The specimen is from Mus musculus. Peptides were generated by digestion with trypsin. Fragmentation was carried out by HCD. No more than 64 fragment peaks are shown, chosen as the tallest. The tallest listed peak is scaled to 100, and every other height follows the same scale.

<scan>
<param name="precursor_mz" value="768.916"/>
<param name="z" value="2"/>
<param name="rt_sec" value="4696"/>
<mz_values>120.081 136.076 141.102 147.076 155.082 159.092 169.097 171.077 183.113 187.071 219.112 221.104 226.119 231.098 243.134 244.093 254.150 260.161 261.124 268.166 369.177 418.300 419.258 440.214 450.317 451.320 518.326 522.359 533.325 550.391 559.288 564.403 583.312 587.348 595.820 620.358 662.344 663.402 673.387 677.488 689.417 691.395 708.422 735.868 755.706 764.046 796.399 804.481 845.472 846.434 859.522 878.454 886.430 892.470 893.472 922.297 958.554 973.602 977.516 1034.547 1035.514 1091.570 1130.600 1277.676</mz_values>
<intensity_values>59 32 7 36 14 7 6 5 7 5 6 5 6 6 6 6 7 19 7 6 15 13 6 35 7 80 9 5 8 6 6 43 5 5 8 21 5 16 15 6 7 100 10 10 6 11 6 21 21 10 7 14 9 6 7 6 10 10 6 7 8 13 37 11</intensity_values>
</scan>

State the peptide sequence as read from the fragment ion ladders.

Precursor record: m/z 768.916 | charge 2+ | neutral mass 1535.817 Da.

Take water plus a proton (19.018) as the start and read the y series from the C-terminus:
y1 147.076: +128.058 = Q
y2 260.161: +113.085 = L/I
y ion 846.434: +586.273 = a stretch of undetermined residues
Difference between MH+ and the last y ion: 690.39 = a stretch of undetermined residues

In the b series, reading runs from the N-terminus and begins at a proton (1.007):
b1 418.300: +417.293 = L/I with the terminal +304.21
b2 533.325: +115.025 = D
b3 620.358: +87.033 = S
b4 691.395: +71.037 = A
b6 845.472: +154.077 = a gap that could be G + P
b7 958.554: +113.082 = L/I
b9 1130.600: +172.046 = a gap that could be D + G
b10 1277.676: +147.076 = F
How far from the last b ion to MH+ minus water? 241.14 = a gap that could be L/I + Q

Sequence with mass gaps: (tmtpro)-LDSA<154.077>L<172.046>FLQ. L stands for leucine or isoleucine, which have the same mass.

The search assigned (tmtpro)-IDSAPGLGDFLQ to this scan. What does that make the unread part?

154.077 = PG (calculated 154.074)
172.046 = GD (calculated 172.048)
The peptide's calculated mass is 1535.816 Da.

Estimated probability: 99%
Fragment ions: Imm-F at 120.081, y1 at 147.076, int(APG) at 226.119, y2-NH3 at 243.134, y2 at 260.161, int(PGL) at 268.166, b1 at 418.300, int(PGLGD) at 440.214, b2 at 533.325, b3 at 620.358, a4 at 663.402, b4-H2O at 673.387, b4 at 691.395, b6 at 845.472, y8 at 846.434, b7 at 958.554, b9 at 1130.600, b10 at 1277.676